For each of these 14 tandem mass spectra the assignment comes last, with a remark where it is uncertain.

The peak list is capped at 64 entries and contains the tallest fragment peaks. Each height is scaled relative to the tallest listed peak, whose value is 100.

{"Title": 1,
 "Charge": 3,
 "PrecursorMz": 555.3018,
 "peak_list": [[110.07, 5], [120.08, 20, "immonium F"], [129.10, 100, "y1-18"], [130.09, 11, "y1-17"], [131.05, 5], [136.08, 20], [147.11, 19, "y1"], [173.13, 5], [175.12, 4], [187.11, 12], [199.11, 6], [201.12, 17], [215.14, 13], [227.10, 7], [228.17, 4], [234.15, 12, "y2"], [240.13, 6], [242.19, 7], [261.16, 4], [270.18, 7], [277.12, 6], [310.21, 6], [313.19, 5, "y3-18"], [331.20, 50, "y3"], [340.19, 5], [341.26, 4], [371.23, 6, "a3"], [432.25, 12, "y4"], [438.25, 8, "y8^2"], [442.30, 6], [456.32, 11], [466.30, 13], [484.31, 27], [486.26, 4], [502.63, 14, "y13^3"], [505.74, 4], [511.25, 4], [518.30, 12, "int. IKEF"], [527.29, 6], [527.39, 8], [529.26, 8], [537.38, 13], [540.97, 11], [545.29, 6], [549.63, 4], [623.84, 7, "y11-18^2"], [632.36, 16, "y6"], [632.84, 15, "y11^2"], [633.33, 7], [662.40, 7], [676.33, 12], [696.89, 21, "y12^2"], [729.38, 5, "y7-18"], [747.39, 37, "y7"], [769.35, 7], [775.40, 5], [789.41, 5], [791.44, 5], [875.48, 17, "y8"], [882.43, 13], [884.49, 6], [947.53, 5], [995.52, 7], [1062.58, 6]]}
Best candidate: [Acetyl]-DIKEFIKDSLTPSK at M+1
Confidence in the match: good
Explained intensity: 52%

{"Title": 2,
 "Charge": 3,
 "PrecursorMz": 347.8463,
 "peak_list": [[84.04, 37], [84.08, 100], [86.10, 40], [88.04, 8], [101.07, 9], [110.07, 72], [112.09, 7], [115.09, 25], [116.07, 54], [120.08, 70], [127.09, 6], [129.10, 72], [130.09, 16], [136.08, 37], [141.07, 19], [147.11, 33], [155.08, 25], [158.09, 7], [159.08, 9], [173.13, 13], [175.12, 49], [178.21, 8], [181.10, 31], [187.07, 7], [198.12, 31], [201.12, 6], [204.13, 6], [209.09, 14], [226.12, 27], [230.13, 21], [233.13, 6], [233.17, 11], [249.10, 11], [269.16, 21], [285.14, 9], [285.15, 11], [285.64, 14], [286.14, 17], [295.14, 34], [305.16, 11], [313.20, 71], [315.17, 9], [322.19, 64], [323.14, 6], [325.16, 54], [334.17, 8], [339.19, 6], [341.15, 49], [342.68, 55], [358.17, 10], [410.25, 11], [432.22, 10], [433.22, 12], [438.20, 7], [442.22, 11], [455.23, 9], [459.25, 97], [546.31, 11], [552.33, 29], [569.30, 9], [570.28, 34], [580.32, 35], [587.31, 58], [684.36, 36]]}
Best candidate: no confident match

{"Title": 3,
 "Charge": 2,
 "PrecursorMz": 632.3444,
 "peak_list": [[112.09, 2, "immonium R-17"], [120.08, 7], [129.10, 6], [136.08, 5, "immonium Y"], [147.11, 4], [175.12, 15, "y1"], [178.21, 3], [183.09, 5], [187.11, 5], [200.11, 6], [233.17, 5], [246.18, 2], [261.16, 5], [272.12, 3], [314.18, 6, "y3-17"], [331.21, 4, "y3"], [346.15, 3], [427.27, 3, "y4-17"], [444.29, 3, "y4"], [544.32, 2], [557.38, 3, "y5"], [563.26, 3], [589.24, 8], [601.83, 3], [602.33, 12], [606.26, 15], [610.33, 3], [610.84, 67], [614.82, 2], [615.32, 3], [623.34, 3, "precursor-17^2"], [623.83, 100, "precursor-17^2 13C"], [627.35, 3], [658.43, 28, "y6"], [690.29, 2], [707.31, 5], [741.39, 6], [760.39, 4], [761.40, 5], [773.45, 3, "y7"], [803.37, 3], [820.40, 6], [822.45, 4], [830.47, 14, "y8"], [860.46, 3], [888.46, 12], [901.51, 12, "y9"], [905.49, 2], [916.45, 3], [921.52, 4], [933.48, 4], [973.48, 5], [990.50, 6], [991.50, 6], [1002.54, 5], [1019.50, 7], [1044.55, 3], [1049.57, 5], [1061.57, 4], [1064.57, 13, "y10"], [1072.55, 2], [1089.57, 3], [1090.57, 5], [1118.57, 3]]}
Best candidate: [Acetyl]-RYAGDTILGVR at M+1
Confidence in the match: firm
Explained intensity: 42%

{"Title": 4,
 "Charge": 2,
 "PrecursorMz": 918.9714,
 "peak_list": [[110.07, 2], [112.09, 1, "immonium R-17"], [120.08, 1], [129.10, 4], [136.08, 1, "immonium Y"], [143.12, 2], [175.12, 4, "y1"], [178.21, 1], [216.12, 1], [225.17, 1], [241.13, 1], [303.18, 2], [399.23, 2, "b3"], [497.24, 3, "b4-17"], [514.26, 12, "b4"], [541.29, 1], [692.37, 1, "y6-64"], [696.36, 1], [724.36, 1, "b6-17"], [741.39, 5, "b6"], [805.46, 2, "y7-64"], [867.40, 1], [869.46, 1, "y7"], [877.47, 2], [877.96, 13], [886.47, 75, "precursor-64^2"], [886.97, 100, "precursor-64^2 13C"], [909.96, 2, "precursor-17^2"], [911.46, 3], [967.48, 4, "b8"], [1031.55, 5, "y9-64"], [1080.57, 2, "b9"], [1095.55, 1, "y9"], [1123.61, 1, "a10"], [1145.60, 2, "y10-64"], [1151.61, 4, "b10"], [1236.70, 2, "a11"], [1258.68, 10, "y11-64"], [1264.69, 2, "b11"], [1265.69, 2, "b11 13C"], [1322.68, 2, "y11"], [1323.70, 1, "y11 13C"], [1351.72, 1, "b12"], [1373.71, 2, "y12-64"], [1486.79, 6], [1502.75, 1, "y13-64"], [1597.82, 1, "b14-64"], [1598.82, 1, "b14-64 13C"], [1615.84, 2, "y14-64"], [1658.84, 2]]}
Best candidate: RLEDLNPELAISYM[Oxidation]R at M+1
Confidence in the match: firm
Explained intensity: 85%

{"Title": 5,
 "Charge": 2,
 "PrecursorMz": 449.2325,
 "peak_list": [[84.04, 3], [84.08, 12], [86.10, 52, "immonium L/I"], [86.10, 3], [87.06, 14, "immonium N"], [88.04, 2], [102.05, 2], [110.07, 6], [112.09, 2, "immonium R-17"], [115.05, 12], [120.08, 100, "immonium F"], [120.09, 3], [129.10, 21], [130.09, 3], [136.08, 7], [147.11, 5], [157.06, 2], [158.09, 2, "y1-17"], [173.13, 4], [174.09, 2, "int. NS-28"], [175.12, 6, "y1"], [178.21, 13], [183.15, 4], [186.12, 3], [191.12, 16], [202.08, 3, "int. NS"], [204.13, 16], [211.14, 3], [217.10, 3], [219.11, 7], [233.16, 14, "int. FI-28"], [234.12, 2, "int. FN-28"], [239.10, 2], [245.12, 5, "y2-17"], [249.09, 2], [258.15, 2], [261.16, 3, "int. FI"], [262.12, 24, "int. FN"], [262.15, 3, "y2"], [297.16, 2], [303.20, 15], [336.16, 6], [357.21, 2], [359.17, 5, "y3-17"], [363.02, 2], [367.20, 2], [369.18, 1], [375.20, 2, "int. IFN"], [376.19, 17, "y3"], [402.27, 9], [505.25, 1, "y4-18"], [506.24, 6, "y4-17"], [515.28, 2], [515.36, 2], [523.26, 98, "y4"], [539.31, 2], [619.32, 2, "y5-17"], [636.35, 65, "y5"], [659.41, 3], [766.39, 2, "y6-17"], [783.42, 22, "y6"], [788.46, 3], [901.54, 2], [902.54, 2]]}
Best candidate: [Acetyl]-AFIFNSR at M+1
Confidence in the match: good
Explained intensity: 69%

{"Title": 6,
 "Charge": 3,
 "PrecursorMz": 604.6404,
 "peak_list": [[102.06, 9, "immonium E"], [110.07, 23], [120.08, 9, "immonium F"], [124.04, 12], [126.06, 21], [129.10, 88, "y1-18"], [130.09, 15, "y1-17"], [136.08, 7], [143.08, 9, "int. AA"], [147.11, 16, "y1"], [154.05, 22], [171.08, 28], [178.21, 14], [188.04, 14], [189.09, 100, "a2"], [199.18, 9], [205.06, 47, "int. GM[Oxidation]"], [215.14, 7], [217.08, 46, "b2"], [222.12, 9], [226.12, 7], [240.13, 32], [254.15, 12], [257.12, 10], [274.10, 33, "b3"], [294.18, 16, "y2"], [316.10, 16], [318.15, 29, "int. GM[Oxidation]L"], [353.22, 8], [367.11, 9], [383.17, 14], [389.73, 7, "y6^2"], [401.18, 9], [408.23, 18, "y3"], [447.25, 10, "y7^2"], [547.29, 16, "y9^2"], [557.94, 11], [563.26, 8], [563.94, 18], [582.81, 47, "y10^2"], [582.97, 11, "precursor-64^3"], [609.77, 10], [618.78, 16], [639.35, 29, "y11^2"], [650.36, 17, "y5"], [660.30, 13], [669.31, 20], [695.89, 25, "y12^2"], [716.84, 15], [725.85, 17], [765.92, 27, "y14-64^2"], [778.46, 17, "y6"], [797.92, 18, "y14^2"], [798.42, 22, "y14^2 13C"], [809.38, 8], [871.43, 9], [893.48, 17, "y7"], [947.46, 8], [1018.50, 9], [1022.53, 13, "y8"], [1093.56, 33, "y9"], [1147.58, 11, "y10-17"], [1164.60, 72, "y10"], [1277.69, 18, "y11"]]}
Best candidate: SEGM[Oxidation]LIAAEDKNKNFK at M+1
Confidence in the match: firm
Explained intensity: 66%

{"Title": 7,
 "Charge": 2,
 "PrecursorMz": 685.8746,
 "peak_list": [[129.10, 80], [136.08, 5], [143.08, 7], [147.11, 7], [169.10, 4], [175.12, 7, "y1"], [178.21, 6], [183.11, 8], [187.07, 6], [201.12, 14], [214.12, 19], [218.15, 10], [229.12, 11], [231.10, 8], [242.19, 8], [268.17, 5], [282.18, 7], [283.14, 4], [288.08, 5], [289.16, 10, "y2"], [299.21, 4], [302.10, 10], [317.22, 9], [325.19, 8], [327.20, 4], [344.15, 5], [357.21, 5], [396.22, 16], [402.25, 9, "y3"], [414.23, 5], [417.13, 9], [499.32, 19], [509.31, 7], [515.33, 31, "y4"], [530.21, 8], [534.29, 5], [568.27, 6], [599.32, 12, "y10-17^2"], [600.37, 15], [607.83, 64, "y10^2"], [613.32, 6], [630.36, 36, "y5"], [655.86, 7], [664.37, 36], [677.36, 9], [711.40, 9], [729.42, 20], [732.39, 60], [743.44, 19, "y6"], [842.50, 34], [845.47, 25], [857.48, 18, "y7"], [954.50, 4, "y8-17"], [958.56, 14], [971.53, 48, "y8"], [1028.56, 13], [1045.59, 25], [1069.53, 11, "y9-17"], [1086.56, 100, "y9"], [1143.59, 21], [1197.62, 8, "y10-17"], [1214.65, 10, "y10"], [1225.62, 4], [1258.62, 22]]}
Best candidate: [Acetyl]-IKDNNIDLINR at M+1
Confidence in the match: firm
Explained intensity: 37%

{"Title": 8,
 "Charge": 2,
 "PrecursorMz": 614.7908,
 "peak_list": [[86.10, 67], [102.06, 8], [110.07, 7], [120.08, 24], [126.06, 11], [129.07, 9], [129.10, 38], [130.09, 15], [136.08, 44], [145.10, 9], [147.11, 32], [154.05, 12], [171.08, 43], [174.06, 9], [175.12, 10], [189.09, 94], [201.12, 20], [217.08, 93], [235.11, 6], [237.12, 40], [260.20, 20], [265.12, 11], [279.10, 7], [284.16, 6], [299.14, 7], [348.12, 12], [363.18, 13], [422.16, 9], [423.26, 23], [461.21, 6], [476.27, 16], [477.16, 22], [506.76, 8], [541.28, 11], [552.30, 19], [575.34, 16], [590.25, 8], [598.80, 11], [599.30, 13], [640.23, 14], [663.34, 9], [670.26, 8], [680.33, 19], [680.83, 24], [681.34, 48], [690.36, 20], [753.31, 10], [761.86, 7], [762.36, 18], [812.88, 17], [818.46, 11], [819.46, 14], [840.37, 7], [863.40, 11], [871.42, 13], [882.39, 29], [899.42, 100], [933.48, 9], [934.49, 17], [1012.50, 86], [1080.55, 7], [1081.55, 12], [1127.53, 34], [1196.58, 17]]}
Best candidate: none found

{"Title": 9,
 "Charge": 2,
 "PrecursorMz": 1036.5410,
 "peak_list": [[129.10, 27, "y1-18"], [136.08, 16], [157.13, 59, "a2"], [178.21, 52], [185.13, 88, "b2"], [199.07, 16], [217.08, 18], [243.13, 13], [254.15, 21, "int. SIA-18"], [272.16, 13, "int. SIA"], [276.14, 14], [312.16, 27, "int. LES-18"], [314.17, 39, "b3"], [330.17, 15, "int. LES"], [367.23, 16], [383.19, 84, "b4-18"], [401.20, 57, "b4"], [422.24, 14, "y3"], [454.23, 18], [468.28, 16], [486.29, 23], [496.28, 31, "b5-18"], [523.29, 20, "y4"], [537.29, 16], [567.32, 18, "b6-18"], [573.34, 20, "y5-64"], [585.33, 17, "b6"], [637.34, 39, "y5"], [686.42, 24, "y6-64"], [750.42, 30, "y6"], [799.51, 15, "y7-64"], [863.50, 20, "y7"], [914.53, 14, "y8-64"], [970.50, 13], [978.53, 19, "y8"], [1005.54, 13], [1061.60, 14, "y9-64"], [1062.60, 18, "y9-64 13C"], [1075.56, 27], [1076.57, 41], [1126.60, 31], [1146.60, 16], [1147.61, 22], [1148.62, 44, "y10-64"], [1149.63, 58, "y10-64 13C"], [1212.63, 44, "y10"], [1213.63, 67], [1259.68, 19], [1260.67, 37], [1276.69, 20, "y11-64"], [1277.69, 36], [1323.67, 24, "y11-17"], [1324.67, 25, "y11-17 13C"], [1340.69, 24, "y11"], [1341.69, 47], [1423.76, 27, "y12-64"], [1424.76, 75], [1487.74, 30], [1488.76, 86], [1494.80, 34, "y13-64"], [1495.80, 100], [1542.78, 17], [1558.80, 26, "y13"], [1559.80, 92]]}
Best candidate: ALESIAFQSFDILNTM[Oxidation]KK
Confidence in the match: firm
Explained intensity: 52%

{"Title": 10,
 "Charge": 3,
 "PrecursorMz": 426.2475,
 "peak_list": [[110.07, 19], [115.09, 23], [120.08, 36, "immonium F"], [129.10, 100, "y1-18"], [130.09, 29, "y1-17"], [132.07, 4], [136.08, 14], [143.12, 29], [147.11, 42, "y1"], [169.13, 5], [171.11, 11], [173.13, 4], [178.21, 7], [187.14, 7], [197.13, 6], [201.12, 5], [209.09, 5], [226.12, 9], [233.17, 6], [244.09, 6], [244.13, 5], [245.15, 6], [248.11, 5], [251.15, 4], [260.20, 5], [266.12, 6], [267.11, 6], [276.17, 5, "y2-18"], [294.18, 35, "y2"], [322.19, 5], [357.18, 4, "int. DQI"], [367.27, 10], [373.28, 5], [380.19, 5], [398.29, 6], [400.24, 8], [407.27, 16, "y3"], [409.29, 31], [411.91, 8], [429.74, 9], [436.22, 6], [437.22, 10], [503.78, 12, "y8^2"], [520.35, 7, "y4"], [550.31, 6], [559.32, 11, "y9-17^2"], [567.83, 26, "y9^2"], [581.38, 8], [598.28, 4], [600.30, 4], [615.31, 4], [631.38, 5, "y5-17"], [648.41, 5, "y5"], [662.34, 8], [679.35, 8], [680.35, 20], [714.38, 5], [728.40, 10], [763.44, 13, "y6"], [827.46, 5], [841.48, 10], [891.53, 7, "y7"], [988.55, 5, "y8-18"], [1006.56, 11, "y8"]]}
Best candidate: [Acetyl]-VKDKDQILFK at M+1
Confidence in the match: good
Explained intensity: 48%

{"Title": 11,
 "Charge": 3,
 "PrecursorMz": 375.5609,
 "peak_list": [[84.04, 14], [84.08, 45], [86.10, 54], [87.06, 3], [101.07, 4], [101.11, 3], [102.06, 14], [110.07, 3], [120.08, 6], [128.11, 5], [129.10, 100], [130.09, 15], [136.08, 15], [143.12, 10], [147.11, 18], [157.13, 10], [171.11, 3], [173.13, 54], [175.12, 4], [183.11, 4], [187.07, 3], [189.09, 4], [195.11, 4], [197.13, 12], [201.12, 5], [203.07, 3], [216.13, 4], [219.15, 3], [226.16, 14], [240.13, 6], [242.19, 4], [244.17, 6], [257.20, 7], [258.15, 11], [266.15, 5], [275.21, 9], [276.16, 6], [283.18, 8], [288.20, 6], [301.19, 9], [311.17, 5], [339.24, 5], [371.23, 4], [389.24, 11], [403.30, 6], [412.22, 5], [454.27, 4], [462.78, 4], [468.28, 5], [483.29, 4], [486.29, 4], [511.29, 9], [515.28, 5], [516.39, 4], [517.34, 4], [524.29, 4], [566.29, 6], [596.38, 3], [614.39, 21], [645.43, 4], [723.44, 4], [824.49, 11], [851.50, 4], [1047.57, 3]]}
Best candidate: no confident match

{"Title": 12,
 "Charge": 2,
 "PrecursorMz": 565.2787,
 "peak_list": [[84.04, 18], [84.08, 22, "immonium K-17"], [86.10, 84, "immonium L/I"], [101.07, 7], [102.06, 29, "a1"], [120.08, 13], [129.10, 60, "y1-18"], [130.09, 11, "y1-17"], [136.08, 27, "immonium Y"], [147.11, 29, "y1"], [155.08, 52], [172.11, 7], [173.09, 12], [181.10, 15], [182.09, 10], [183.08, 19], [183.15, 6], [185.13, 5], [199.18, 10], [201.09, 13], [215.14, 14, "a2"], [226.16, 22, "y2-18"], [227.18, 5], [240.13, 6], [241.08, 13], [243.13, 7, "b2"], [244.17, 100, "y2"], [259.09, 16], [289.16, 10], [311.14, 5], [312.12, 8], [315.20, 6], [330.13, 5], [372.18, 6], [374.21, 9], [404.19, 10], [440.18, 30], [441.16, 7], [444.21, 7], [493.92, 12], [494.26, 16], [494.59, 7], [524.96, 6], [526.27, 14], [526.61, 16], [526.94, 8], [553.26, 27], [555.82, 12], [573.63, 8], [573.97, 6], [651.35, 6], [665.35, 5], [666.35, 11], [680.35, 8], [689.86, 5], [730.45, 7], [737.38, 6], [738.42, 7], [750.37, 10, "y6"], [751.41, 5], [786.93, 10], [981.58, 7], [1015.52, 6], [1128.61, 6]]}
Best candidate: [Acetyl]-SIHLN[Deamidated]DYPK
Confidence in the match: firm
Explained intensity: 43%

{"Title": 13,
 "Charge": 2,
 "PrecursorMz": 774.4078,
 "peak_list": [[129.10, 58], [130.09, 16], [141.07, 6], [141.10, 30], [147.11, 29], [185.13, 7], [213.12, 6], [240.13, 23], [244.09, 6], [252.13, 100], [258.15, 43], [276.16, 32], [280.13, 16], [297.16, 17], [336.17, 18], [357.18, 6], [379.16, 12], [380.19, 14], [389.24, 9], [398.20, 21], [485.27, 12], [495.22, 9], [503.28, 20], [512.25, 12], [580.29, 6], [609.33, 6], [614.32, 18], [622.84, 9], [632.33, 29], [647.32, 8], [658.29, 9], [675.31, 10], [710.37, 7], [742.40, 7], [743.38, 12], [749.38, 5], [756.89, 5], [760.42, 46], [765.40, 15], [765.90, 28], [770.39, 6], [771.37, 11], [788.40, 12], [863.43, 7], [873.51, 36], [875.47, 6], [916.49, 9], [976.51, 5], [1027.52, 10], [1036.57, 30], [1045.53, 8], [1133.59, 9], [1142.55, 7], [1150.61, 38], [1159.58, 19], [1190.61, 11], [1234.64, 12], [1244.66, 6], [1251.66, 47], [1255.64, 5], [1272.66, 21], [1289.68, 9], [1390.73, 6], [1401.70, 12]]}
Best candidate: none found

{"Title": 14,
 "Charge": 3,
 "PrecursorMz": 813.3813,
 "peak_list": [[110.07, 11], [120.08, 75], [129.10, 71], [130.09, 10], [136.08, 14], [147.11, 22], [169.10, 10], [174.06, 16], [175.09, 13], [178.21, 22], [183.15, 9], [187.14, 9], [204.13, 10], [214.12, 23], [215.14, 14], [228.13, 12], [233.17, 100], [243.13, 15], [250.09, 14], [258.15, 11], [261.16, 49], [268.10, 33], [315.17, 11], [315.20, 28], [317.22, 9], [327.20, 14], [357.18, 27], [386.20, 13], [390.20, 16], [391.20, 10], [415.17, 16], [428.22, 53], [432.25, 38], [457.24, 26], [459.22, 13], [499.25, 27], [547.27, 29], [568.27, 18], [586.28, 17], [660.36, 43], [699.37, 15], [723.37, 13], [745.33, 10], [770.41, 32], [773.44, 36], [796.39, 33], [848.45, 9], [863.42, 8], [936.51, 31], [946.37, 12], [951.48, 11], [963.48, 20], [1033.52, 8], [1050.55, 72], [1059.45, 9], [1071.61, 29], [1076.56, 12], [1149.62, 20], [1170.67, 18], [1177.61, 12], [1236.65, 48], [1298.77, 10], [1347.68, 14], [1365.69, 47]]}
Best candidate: unassigned

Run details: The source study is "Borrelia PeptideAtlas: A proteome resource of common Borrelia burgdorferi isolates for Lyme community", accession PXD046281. In terms of species, the sample is from Borreliella burgdorferi.